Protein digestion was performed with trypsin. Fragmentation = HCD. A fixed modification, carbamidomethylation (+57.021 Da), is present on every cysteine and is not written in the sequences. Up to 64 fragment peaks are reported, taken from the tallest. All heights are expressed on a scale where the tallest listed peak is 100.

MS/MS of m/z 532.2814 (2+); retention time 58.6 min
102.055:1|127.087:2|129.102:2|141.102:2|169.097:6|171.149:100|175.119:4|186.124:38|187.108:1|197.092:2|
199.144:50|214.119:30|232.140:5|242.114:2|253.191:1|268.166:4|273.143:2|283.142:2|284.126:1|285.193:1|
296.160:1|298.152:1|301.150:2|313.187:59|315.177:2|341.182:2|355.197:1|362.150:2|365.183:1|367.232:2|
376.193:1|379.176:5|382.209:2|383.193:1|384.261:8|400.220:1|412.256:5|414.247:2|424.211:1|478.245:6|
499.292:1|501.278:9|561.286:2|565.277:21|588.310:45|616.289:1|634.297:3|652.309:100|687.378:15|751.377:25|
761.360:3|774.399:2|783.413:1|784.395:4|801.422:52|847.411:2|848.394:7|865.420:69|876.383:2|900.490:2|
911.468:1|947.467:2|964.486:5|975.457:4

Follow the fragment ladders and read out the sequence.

The precursor, m/z 532.2814 with charge state 2+, has neutral mass 1062.548 Da.

Stepping through the y ions from the C-terminus, beginning from water plus a proton (19.018):
y1 175.119: +156.101 = R
y2 232.140: +57.021 = G
y3 379.176: +147.036 = M(+15.99)
y4 478.245: +99.069 = V
y5 565.277: +87.032 = S
y6 652.309: +87.032 = S
y7 751.377: +99.068 = V
y8 865.420: +114.043 = N
y9 964.486: +99.066 = V
End of the y ladder to MH+: 99.07 = V

The b series is read from the N-terminus and starts from a proton (1.007):
b2 199.144: +198.137 = maybe V + V
b3 313.187: +114.043 = N
b4 412.256: +99.069 = V
b5 499.292: +87.036 = S

The peptide that matches is VVNVSSVM(ox)GR, with a calculated mass of 1062.549 Da.

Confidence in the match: secure, 99%
Assigned peaks: [(169.10, "VS-18 internal"), (171.15, "a2"), (175.12, "y1"), (186.12, "VN-28 internal"), (187.11, "VS internal"), (199.14, "b2"), (214.12, "VN internal"), (232.14, "y2"), (283.14, "y5^2+"), (285.19, "a3"), (296.16, "b3-17"), (301.15, "NVS internal"), (313.19, "b3"), (315.18, "y3-64"), (362.15, "y3-17"), (376.19, "y7^2+"), (379.18, "y3"), (384.26, "a4"), (400.22, "VNVS internal"), (412.26, "b4"), (414.25, "y4-64"), (424.21, "y8-18^2+"), (478.25, "y4"), (499.29, "b5"), (501.28, "y5-64"), (565.28, "y5"), (588.31, "y6-64"), (634.30, "y6-18"), (652.31, "y6"), (687.38, "y7-64"), (751.38, "y7"), (801.42, "y8-64"), (847.41, "y8-18"), (848.39, "y8-17"), (865.42, "y8"), (900.49, "y9-64"), (947.47, "y9-17"), (964.49, "y9")]